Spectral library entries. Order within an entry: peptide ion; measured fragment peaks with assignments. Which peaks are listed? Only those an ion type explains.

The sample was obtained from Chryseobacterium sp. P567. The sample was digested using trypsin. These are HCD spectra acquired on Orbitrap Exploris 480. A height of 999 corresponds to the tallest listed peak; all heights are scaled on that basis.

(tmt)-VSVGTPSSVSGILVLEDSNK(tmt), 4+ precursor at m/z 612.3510
230.170 963 tag ion
258.145 147 int(VGT)
329.239 123 b1
358.161 107 int(LED)
376.276 714 y1
416.271 107 b2
490.319 414 y2
515.341 168 b3
572.361 543 b4
577.352 493 y3
645.415 154 a5
655.399 149 b5-H2O
673.408 999 b5
692.377 503 y4
803.414 175 y5-H2O
821.418 474 y5
926.514 132 b8-H2O
934.502 393 y6
1033.576 155 y7
1187.646 128 b11
Match probability: 99%